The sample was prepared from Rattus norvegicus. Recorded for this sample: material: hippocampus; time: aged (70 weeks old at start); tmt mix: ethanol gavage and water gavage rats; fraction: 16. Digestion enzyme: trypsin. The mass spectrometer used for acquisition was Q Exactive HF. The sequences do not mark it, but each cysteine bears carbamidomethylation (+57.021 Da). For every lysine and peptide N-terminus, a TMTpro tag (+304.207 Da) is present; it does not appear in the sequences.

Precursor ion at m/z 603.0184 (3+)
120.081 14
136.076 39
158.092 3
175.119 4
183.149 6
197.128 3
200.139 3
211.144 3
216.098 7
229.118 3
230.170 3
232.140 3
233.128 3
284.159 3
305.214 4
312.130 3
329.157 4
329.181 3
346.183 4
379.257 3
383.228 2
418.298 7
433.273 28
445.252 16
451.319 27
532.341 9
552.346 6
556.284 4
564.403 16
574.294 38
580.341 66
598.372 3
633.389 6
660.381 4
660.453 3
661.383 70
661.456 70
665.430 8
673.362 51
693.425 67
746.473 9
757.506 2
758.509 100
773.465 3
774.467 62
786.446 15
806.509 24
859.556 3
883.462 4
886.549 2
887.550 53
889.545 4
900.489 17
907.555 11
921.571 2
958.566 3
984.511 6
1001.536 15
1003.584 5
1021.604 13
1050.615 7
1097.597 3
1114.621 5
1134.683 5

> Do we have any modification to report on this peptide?
Nope.

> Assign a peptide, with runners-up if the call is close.
QFLLTNLVEVNGR 0.99

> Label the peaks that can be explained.
175.119 (y1), 232.140 (y2), 346.183 (y3), 445.252 (y4), 574.294 (y5), 673.362 (y6), 786.446 (y7), 900.489 (y8), 1001.536 (y9), 1114.621 (y10), 433.273 (b1), 580.341 (b2), 693.425 (b3), 806.509 (b4), 907.555 (b5), 1021.604 (b6), 1134.683 (b7), 158.092 (y1-17), 329.157 (y3-17), 556.284 (y5-18), 883.462 (y8-17), 984.511 (y9-17), 1097.597 (y10-17), 889.545 (b5-18), 1003.584 (b6-18), 552.346 (a2), 665.430 (a3), 216.098 (internal TN), 229.118 (internal VE), 329.181 (internal LTN), 120.081 (immonium F), 305.214 (tag ion)
Further peaks fit a co-eluting peptide: LNEILYPPLK/3 at m/z 603.38, with 451.319 (y1), 532.341 (b2), 564.403 (y2), 661.383 (b3), 661.456 (y3), 758.509 (y4), 774.467 (b4), 887.550 (b5), 921.571 (y5), 1050.615 (b6)